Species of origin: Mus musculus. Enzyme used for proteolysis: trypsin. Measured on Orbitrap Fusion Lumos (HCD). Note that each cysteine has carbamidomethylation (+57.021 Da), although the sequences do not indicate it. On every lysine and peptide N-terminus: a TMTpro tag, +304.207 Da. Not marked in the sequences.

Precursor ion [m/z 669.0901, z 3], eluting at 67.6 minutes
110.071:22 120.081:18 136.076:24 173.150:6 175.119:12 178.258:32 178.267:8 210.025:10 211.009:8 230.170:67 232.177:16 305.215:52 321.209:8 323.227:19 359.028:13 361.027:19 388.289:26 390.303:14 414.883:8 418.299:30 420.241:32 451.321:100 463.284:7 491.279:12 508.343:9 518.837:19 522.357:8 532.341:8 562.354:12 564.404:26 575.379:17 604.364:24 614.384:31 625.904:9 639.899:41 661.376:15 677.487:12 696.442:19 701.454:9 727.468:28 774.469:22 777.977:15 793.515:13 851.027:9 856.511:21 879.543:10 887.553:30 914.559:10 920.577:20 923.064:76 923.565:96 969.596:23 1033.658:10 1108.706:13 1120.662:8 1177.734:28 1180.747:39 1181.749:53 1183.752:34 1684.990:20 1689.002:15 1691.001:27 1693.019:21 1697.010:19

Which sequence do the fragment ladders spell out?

The uncharged mass of the precursor at m/z 669.0901 (3+) is 2004.248 Da.

y ions in order from the C-terminus, measured from water plus a proton (19.018):
y1 451.321: +432.303 = K(+304.21)
y2 614.384: +163.063 = Y
y3 727.468: +113.084 = L/I
y4 856.511: +129.043 = E
y5 969.596: +113.085 = L/I
Delta (MH+ - last y): 1035.66 = a gap that this step does not resolve

b ions read from the N-terminal end; the starting point is a proton (1.007):
b1 420.241: +419.234 = D with the terminal +304.21
b2 491.279: +71.038 = A
b3 604.364: +113.085 = L/I

Between the cleavages of b 604.364 and y 969.596, by the precursor mass: 432.30 = K(+304.21)

The matched peptide is DALKLELYK, calculated mass 2004.244 Da. The steps do not tell L from I, so the letters chosen there are not shown by the ladders.

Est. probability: 99%
Fragment assignments: 451.32 -> y1 | 614.38 -> y2 | 727.47 -> y3 | 856.51 -> y4 | 969.60 -> y5 | 701.45 -> y6++ | 793.52 -> y8++ | 420.24 -> b1 | 491.28 -> b2 | 604.36 -> b3 | 518.84 -> b4++ | 575.38 -> b5++ | 639.90 -> b6++ | 696.44 -> b7++ | 777.98 -> b8++ | 463.28 -> a2 | 136.08 -> immonium Y | 305.22 -> cleaved tag